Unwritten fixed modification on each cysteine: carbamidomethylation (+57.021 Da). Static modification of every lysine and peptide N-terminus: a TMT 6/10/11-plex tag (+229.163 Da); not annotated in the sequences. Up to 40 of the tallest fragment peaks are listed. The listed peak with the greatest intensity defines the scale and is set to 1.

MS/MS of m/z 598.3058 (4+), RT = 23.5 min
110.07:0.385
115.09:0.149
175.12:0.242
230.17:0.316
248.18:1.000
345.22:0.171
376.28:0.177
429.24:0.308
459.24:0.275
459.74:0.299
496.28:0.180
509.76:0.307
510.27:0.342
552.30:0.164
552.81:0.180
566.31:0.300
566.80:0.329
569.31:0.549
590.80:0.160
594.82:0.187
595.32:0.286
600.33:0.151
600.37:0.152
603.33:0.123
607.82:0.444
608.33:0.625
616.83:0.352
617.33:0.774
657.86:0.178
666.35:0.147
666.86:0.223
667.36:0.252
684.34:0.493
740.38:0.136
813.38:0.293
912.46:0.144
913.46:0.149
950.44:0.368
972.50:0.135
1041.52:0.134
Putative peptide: MRPSTDTITVM(+15.99)VEN(+0.98)SHGLR
Posterior probability: 99%
Alternative assignments: none
Modified residues: oxidation on M11 and deamidation on N14 | Chemical formula: C96[13C]4H169N28[15N]O34S2 | Calculated mass: 2389.1933 Da | Mass error: +0.3 ppm | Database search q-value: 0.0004
Peak assignments:
immonium H 110.07
y1 175.12
cleaved tag 230.17
y3 345.22
b6²⁺ 459.24
b6²⁺ iso1 459.74
b7²⁺ 509.76
b7²⁺ iso1 510.27
b8²⁺ 566.31
b8²⁺ iso1 566.80
y5 569.31
b9-H2O²⁺ 607.82
b9-H2O²⁺ iso1 608.33
b9²⁺ 616.83
b10-NH3²⁺ 657.86
b10²⁺ 666.35
y6 684.34
y7 813.38
y8 912.46
y8 iso1 913.46

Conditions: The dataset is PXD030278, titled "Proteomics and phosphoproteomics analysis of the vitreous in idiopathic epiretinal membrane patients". The sample was obtained from Homo sapiens. Sample conditions: material: vitreous humor. The proteins had been digested by trypsin. Run on Orbitrap Exploris 480, fragmented with HCD.